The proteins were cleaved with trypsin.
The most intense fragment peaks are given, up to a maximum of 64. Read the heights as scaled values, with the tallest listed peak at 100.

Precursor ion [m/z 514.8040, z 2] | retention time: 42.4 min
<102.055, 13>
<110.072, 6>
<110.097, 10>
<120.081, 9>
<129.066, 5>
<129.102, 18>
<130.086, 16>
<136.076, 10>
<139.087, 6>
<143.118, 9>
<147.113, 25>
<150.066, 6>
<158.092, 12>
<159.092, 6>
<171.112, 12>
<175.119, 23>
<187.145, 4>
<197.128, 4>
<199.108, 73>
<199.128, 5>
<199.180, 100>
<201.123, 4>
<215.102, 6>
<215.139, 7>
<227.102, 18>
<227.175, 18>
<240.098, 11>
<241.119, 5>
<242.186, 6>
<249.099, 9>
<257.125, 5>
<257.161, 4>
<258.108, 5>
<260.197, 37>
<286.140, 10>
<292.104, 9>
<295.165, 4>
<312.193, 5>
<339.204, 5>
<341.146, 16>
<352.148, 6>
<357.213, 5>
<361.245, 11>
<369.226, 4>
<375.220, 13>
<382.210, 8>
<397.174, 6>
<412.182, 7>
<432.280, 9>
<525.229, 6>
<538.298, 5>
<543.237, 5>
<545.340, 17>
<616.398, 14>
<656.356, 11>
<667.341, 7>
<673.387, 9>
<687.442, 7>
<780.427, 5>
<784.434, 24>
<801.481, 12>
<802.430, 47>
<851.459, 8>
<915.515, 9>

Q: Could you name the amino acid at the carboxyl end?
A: Lysine, K.

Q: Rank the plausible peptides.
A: LIEQGIDIK
Certainty: firm, 99%
Close rivals: nothing close

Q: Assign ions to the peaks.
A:
147.11: y_1 +K
260.20: y_2 +I
375.22: y_3 +D
673.39: y_6 +QGI
802.43: y_7 +E
915.52: y_8 +I
227.18: b_2 +LI
129.10: y_1-18
130.09: y_1-17
242.19: y_2-18
357.21: y_3-18
656.36: y_6-17
199.18: a_2
143.12: internal GI-28
171.11: internal GI
240.10: internal EQ-18
258.11: internal EQ
286.14: internal GID
102.06: immonium E